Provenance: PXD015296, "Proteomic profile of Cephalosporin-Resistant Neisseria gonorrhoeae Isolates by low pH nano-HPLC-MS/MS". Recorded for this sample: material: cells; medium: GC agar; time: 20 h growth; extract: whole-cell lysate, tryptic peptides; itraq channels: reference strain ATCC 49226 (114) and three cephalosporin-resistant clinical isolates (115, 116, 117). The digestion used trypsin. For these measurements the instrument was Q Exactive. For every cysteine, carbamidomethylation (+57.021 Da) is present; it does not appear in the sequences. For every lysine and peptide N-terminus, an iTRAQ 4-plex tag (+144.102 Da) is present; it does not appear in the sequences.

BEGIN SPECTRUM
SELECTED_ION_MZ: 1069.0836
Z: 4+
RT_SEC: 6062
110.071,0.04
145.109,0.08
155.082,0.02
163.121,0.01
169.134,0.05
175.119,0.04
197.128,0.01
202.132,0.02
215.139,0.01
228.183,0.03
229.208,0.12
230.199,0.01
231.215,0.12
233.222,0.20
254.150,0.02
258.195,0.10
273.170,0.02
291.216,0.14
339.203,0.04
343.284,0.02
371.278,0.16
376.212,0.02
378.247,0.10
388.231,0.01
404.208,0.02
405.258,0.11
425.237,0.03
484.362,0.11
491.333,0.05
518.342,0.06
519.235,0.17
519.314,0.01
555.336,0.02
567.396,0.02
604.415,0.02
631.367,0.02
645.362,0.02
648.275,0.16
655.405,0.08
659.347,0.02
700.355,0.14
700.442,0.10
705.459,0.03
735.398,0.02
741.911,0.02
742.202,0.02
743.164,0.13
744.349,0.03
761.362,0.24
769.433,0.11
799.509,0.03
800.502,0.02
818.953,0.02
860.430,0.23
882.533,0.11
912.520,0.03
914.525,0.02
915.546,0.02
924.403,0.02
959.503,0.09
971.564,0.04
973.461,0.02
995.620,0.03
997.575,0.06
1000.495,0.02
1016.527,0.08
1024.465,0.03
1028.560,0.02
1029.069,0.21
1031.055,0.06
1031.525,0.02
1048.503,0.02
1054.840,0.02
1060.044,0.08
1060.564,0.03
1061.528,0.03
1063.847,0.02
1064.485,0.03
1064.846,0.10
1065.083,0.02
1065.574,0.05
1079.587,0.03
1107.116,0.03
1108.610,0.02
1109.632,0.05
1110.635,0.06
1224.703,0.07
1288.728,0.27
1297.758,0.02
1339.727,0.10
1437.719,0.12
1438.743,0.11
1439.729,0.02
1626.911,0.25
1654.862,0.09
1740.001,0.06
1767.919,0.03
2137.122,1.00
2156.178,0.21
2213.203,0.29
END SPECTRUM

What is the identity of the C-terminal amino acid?
K = lysine.

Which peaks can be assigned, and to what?
y1 at 291.216, y2 at 405.258, y3 at 518.342, y4 at 655.405, y5 at 769.433, y6 at 882.533, y7 at 995.620, y8^2 at 555.336, y13^2 at 818.953, y17^2 at 1031.055, b1 at 202.132, b2 at 273.170, b3 at 404.208, b4 at 519.235, b5 at 648.275, b6 at 761.362, b7 at 860.430, b8 at 959.503, b9 at 1016.527, b10 at 1288.728, b13 at 1626.911, b14 at 1740.001, b16^2 at 971.564, b17^2 at 1029.069, b18 at 2156.178, b19 at 2213.203, b19^2 at 1107.116, y2-17 at 388.231, b15-17^2 at 912.520, a3 at 376.212, precursor-17^4 at 1064.846, GP internal at 155.082, PV-28 internal at 169.134, PV internal at 197.128, LT internal at 215.139, VGP internal at 254.150, PIQ internal at 339.203, PVID internal at 425.237, Imm-H at 110.071, cleaved tag at 145.109

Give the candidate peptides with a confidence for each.
GAMDELVVGKPIQLTTDVGPVIDAEAQQNLLNHINK
Conf.: secure, 99%
Alternatives: none

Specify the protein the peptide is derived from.
Bifunctional protein PutA (putA, A0AB74EAK9), residues 838 to 873 (not unique: other genes encoding it, 1).

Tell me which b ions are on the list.
b1, b2, b3, b4, b5, b6, b7, b8, b9, b10, b13, b14, b16, b17, b18 and b19.